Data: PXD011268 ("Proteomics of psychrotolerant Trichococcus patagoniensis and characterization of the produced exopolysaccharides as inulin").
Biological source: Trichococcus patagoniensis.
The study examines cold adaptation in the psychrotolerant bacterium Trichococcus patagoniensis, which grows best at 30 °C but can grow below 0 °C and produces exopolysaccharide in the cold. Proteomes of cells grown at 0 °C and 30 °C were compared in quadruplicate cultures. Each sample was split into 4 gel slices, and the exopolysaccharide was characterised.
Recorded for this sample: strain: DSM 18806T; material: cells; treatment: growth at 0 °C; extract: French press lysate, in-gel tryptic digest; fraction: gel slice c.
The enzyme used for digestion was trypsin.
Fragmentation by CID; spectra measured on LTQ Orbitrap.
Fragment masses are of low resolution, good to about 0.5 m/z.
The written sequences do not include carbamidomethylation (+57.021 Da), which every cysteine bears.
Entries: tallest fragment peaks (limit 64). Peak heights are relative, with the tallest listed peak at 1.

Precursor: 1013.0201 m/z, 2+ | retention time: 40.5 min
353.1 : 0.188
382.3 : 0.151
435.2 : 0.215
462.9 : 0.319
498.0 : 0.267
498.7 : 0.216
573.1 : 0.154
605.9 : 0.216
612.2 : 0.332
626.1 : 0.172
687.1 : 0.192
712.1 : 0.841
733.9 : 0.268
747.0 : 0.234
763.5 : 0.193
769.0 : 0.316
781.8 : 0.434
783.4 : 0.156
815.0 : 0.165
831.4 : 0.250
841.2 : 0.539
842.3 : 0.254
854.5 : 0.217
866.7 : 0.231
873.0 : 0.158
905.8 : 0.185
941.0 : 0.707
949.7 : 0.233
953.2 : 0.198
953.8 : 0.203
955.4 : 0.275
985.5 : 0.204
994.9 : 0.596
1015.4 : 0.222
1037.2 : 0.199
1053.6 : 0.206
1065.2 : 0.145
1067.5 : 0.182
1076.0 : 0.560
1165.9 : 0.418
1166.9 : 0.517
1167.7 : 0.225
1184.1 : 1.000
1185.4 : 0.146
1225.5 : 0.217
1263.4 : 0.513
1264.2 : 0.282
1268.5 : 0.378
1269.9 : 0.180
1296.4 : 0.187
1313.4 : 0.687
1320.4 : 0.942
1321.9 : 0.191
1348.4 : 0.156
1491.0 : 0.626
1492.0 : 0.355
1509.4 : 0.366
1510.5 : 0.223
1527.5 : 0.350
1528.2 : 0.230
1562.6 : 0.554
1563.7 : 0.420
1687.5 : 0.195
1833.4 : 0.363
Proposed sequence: EYAVAGNGPVLIETICYR
Confidence: 0.99
Close rivals: none in contention
PTMs: only the fixed ones
Chemical formula: C90H141N23O28S
Calculated monoisotopic mass: 2024.0037 Da
Error: +10.8 ppm
Explained intensity: 38%
Cleavages seen: 10 of 17
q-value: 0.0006
From protein: Pyruvate dehydrogenase E1 component subunit alpha (C8U37_101217, A0A2T5IRE5)
Protein positions: 251-268
Taxon: Trichococcus patagoniensis
Precursor neutral mass: 2024.026 Da
Fragment annotation:
462.9: b4
498.0: y3
573.1: b6-H2O
687.1: b7-H2O
712.1: y5
781.8: y14++
831.4: y15++
841.2: y6
842.3: y6 13C
866.7: y16++
1067.5: y8
1263.4: y10
1264.2: y10 13C
1296.4: b13-NH3
1313.4: b13
1320.4: y11
1527.5: b15
1562.6: y14
1563.7: y14 13C
1687.5: b16